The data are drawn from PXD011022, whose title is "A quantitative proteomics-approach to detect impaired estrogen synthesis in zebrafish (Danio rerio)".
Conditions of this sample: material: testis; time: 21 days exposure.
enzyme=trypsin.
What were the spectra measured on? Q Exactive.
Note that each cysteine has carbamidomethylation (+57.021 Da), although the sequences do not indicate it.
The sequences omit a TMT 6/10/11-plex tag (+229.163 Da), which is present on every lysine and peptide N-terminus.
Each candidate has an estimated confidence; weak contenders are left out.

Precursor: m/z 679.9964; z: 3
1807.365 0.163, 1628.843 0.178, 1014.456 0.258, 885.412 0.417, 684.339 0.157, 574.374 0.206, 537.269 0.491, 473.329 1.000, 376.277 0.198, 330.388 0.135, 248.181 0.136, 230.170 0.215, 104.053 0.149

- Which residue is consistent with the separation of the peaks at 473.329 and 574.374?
  With a residue mass of 101.048, threonine (T) matches the gap of 101.045.

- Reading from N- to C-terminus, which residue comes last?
  That is lysine (K).

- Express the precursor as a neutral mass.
  2036.967 Da = 3 × (m/z − 1.00728).

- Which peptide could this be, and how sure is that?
  1. FCFSNEMSTMTPK 99%

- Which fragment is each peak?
  Imm-M (104.053); tag ion (230.170); y(1) (376.277); y(2) (473.329); b(2) (537.269); y(3) (574.374); b(3) (684.339); b(5) (885.412); b(6) (1014.456)

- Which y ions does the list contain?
  y1, y2 and y3.

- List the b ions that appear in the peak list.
  b2, b3, b5 and b6.

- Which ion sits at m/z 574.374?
  Peak at m/z 574.374, assigned y(3): the last 3 residues (TPK), charge 1+.